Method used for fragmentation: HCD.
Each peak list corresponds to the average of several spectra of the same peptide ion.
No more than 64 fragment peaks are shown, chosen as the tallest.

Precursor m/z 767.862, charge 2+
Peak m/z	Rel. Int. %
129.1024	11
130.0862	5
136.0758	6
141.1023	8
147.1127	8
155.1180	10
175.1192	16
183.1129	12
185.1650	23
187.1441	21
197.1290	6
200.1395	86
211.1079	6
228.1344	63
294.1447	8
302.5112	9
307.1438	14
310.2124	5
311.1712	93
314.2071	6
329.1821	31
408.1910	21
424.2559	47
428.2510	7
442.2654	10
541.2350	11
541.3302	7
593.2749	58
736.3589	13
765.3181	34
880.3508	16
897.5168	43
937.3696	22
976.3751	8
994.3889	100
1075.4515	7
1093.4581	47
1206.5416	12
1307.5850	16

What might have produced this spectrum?
NITLVGGN[Deamidated]GDGQTC[Carbamidomethyl]K
Match confidence: 99%
Competing matches: none close

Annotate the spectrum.
| m/z | ion |
|---|---|
| 994.3889 | y10 |
| 311.1712 | b3-H2O |
| 200.1395 | a2 |
| 228.1344 | b2 |
| 593.2749 | y5 |
| 1093.4581 | y11 |
| 424.2559 | b4-H2O |
| 765.3181 | y7 |
| 329.1821 | b3 |
| 937.3696 | y9 |
| 408.1910 | y3 |
| 1307.5850 | y13 |
| 880.3508 | y8 |
| 307.1438 | y2 |
| 1206.5416 | y12 |
| 129.1024 | y1-H2O |
| 442.2654 | b4 |
| 976.3751 | y10-H2O |
| 147.1127 | y1 |
| 1075.4515 | y11-H2O |
| 541.3302 | b5 |
| 314.2071 | int TLV |
| 211.1079 | b2-NH3 |
| 130.0862 | y1-NH3 |

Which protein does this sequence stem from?
2-hydroxy-3-oxopropionate reductase (glxR, P77161), residues 155 to 169.